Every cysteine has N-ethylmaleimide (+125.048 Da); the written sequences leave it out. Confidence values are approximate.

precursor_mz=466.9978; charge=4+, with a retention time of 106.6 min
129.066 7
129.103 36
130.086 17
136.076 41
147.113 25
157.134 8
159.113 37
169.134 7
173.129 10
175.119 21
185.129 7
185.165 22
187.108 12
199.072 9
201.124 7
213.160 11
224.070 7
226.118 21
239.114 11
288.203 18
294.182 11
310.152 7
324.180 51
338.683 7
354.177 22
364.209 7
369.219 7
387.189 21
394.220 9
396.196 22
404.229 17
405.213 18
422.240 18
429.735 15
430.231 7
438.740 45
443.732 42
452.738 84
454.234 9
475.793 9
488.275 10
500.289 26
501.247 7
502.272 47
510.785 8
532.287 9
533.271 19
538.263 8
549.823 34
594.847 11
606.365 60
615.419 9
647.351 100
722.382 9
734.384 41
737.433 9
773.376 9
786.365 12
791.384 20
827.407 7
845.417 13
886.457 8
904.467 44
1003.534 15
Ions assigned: y1+ at 147.11 | y2+ at 294.18 | y3+ at 422.24 | y5+ at 647.35 | y5++ at 324.18 | y6+ at 734.38 | b4+ at 394.22 | b7+ at 791.38 | b7++ at 396.20 | b8+ at 904.47 | b8++ at 452.74 | b9+ at 1003.53 | b9++ at 502.27 | y1-H2O+ at 129.10 | y1-NH3+ at 130.09 | y3-H2O+ at 404.23 | y3-NH3+ at 405.21 | y4-H2O+ at 532.29 | y4-NH3+ at 533.27 | y7-NH3+ at 845.42 | b7-H2O+ at 773.38 | b7-H2O++ at 387.19 | b8-H2O+ at 886.46 | b8-H2O++ at 443.73 | internal-AG at 129.07 | internal-SL-CO at 173.13 | internal-LV-CO at 185.17 | internal-SL at 201.12 | internal-LV at 213.16 | internal-PQ at 226.12 | internal-PQQ at 354.18 | internal-PQQF at 501.25 | Y immonium at 136.08
Assignment: KAGHFYSLVQSPQQFK (confidence 0.99)
Modified residues: none | Explained intensity: 65% | Bonds covered: 9 of 15 | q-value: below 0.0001 | Taxon: Drosophila melanogaster | Measured neutral mass: 1863.962 Da | Residues whose order the peaks leave open: K1-H4, F5-S7, P12-Q13

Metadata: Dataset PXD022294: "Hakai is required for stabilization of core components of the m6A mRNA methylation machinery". Sample origin: Drosophila melanogaster. The sample: strain: S2R+; material: cells; genotype: control knockdown (lacZ dsRNA). For digestion, trypsin was used. Precursors were fragmented using HCD; instrument: Q Exactive Plus.